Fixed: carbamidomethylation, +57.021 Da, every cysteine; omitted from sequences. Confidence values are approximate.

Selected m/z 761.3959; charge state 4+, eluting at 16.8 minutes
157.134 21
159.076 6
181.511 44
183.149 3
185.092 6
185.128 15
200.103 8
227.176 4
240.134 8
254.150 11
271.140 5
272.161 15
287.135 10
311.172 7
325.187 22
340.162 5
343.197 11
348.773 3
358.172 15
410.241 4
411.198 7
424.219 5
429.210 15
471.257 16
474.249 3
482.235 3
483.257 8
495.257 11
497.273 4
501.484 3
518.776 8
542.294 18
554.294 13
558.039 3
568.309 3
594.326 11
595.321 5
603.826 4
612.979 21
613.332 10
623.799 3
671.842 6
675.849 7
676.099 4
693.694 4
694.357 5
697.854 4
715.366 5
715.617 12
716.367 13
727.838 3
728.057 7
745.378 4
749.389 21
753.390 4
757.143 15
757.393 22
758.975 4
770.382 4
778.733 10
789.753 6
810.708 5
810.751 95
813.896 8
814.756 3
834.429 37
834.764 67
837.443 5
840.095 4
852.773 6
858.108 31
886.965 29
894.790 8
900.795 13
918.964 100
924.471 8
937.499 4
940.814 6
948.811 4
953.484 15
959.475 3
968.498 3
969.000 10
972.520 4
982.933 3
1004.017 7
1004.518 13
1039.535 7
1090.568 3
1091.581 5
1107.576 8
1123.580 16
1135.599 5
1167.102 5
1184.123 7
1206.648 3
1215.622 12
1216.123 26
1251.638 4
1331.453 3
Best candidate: ALSAQAAPSPAAAVPLSHRPGMPTM[Oxidation]TSVGPR
Estimated probability: 70%
Could also be: ALSAQAAPSPAAAVPLSHRPGM[Oxidation]PTMTSVGPR 30%
The doubt is over which residue is modified.
Species: Chlamydomonas reinhardtii; Observed mass: 3041.554 Da
Explained peaks for the leading candidate: y12 2+ 623.80, y14 2+ 770.38, y15 2+ 813.90, y17 2+ 918.96, y17 3+ 612.98, y18 2+ 968.50, y19 2+ 1004.02, y20 2+ 1039.54, y22 2+ 1123.58, y22 3+ 749.39, y23 2+ 1167.10, y24 2+ 1215.62, y24 3+ 810.75, y25 3+ 834.43, y26 3+ 858.11, y27 3+ 900.80, y29 3+ 953.48, y29 4+ 715.37, b2 185.13, b3 272.16, b4 343.20, b5 471.26, b6 542.29, b7 613.33, b13 1107.58, b14 1206.65, b29 3+ 924.47, y17-CH4SO 2+ 886.97, y22-CH4SO 2+ 1091.58, b3-H2O 254.15, b4-H2O 325.19, b7-H2O 595.32, a2 157.13, parent-NH3 4+ 757.14, internal SA 159.08, internal PS 185.09, internal AQ 200.10, internal AAP 240.13, internal AQA 271.14, internal SAQ 287.14, internal PAAA 311.17, internal SAQA 358.17, internal PAAAV 410.24, internal PSPAA 424.22, internal PSPAAA 495.26, y29 4+ isotope 715.62, parent-NH3 4+ isotope 757.39, y25 3+ isotope 834.76, y19 2+ isotope 1004.52, y24 2+ isotope 1216.12

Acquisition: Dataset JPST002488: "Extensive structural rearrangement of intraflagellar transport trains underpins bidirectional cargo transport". The specimen is from Chlamydomonas reinhardtii. Sample conditions: strain: CC-4422 (dhc1b-3, mt+); genotype: dhc1b-3 temperature-sensitive dynein-2 heavy chain mutant; material: cilia; treatment: 34 °C for 10 hours, in situ DSSO cross-linking; medium: Tris-acetate-phosphate (TAP); extract: DSSO cross-linked peptides, size exclusion chromatography fraction; fraction: SEC A4. Digestion was done with trypsin. Note that the instrument was Orbitrap Eclipse.